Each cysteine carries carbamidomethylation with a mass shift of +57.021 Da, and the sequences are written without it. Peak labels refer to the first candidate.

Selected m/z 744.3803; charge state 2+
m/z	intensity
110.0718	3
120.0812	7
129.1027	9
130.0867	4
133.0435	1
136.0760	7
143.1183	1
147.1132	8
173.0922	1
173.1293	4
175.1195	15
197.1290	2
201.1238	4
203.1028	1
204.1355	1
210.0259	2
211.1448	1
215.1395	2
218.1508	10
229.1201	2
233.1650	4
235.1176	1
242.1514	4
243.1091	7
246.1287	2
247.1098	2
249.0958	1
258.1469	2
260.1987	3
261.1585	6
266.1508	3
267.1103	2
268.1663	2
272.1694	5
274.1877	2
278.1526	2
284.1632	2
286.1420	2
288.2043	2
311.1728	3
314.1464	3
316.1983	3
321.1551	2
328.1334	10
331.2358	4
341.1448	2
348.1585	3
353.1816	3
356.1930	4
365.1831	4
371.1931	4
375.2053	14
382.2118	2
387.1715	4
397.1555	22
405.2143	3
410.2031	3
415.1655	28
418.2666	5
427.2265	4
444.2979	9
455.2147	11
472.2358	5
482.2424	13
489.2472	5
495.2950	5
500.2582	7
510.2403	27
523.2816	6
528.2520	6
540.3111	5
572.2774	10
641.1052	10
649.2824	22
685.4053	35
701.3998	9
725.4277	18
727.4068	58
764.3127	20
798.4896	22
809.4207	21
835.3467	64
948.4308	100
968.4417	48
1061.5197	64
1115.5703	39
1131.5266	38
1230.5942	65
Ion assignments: 147.1132 y1 | 278.1526 y2 | 375.2053 y3 | 489.2472 y4 | 649.2824 y5 | 764.3127 y6 | 835.3467 y7 | 948.4308 y8 | 1061.5197 y9 | 427.2265 b4 | 540.3111 b5 | 129.1027 y1-H2O | 130.0867 y1-NH3 | 410.2031 b4-NH3 | 523.2816 b5-NH3 | 314.1464 internal ANQ | 356.1930 internal NQL | 133.0435 imm. C(cam)
Peptide: LANQLLADCNPMK [0.90]
Mods: only the fixed ones | Share of listed intensity explained: 33% | Bond coverage: 9 of 12 | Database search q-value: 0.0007 | Neutral mass: 1486.746 Da | Stretches of unproven order: L1-Q4

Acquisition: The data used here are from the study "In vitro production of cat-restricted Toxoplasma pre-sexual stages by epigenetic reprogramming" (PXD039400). The study covers Homo sapiens and Toxoplasma gondii RH. Protease for the digest: trypsin. Tandem mass spectra were obtained on Q Exactive HF.